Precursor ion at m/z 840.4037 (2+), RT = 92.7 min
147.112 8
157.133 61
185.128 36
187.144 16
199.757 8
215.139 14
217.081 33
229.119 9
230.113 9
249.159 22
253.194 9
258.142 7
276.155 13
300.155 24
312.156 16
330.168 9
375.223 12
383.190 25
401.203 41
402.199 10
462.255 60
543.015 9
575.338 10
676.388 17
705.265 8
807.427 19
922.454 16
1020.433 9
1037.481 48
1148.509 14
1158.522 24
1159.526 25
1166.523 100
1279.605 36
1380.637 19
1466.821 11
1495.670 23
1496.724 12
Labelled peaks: {"147.112": "y1", "276.155": "y2", "375.223": "y3", "462.255": "y4", "575.338": "y5", "676.388": "y6", "807.427": "y7", "922.454": "y8", "1037.481": "y9", "1166.523": "y10", "1279.605": "y11", "1495.670": "y13", "185.128": "b2", "300.155": "b3", "401.203": "b4", "258.142": "y2-18", "1148.509": "y10-18", "383.190": "b4-18", "157.133": "a2", "187.144": "int TL-28", "215.139": "int TL", "217.081": "int DT", "229.119": "int LD", "312.156": "int LDT-18", "330.168": "int LDT"}
Call: ALDTLEDDMTISVEK
Estimated confidence: confident
Not ruled out: none in contention
Theoretical neutral mass: 1678.7971 Da
Precursor error: -2.5 ppm
Share of listed intensity explained: 79%
Backbone bonds with an ion: 13 of 14
Protein: Squalene synthase (FDFT1, P37268)
Protein positions: 78-92
Residues the ladder does not order: A1-L2

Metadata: Biological source: Homo sapiens. Sample details: material: retinal pigment epithelium, organelle-enriched fraction; clinical group: no AMD (Minnesota Grading System stage 1). Digestion enzyme: trypsin. Tandem mass spectra were obtained on Orbitrap Fusion Lumos.